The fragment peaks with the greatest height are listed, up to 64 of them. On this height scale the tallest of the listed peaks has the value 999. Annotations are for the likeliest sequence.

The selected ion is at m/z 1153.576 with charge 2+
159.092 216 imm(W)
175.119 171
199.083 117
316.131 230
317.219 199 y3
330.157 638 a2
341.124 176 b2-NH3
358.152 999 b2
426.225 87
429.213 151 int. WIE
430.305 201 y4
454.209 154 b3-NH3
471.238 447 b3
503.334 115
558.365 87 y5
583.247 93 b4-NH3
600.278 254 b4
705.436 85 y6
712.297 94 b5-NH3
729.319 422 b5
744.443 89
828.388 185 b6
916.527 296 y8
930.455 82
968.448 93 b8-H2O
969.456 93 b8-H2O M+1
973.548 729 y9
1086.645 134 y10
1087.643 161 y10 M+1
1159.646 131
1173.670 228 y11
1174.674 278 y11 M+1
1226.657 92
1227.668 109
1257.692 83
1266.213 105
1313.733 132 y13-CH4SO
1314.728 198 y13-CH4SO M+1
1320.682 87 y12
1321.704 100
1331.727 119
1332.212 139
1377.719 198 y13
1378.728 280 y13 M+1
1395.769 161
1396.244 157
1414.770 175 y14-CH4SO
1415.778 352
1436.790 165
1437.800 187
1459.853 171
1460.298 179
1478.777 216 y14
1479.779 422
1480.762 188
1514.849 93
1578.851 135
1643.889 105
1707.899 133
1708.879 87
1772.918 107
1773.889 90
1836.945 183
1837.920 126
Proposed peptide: (cam)-NWIEEVTGM(ox)SIGPNFQLGLK
Match probability: 65%
Competing matches: other [35%]

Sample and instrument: Species of origin: Homo sapiens. Recorded for this sample: material: cells; extract: anti-Flag immunoprecipitation. The protease here was trypsin. The peptide ions were fragmented by HCD; the mass spectrometer was Q Exactive HF.